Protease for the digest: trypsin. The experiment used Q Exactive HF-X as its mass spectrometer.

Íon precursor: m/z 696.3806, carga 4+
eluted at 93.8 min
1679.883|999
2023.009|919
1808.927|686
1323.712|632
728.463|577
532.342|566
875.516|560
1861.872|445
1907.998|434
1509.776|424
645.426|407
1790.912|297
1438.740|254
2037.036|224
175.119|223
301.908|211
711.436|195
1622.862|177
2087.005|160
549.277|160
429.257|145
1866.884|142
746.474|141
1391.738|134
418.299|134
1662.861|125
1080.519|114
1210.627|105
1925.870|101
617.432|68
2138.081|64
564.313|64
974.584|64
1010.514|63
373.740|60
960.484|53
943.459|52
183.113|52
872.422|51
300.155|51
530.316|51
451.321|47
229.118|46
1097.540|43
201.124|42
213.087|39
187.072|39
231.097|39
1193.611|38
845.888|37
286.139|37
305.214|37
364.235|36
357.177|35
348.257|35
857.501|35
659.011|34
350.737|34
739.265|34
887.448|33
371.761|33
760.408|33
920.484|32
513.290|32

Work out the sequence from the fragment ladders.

Precursor neutral mass is 2781.493 Da (m/z 696.3806, charge state 4+).

y ladder, starting at 19.018 for water plus a proton, read from the C-terminus:
y1 175.119: +156.101 = R
y(n) 530.316: +355.197 = residues not identified by this step
y(n) 760.408: +230.092 = a gap that may be E + T, or M + V (this step gives no order)
y(n) 960.484: +200.076 = a gap that may be A + E (this step gives no order)
y(n) 1097.540: +137.056 = H
y(n) 1210.627: +113.087 = L/I
y(n) 1323.712: +113.085 = L/I
y(n) 1438.740: +115.028 = D
y(n) 1509.776: +71.036 = A
y(n) 1622.862: +113.086 = L/I
y(n) 1679.883: +57.021 = G
y(n) 1808.927: +129.044 = E
y(n) 1907.998: +99.071 = V
y(n) 2037.036: +129.038 = E
y(n) 2138.081: +101.045 = T
Interval from the last y ion to the full peptide (MH+): 644.42 = residues not identified by this step

For the b series, read from the N-terminus and start from a proton (1.007):
b1 418.299: +417.292 = L/I with the terminal +304.21
b2 532.342: +114.043 = N
b3 645.426: +113.084 = L/I
b4 746.474: +101.048 = T
b5 875.516: +129.042 = E
b6 974.584: +99.068 = V

That gives [+304.2071]-LNLTEVEGLADLLH<gap 200.076><gap 230.092><gap 355.197>R; these steps do not settle the rest. L stands for leucine or isoleucine, which have the same mass.

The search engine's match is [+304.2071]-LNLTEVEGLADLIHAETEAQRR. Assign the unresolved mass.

200.076 = AE (calculated 200.080)
230.092 = TE (calculated 230.090)
355.197 = AQR (calculated 355.197)
Whole peptide: calculated 2781.495 Da, measured 2781.493.

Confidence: firm, 99%
Peak labels:
175.119,y1 +R
530.316,y4 +AQR
760.408,y6 +TE
960.484,y8 +AE
1097.540,y9 +H
549.277,y9^2
1210.627,y10 +I
1323.712,y11 +L
1438.740,y12 +D
1509.776,y13 +A
1622.862,y14 +L
1679.883,y15 +G
1808.927,y16 +E
1907.998,y17 +V
2037.036,y18 +E
2138.081,y19 +T
418.299,b1 +[+304.2071]-L
532.342,b2 +N
645.426,b3 +L
746.474,b4 +T
875.516,b5 +E
974.584,b6 +V
513.290,y4-NH3
872.422,y7-NH3
943.459,y8-NH3
1080.519,y9-NH3
1193.611,y10-NH3
1662.861,y15-NH3
1790.912,y16-H2O
1010.514,y18-NH3^2
728.463,b4-H2O
857.501,b5-H2O
617.432,a3
187.072,int EG
201.124,int EV-CO
213.087,int TE-H2O
229.118,int EV
231.097,int TE
286.139,int VEG
300.155,int EGL
357.177,int GLAD
364.235,int LIH
305.214,tag ion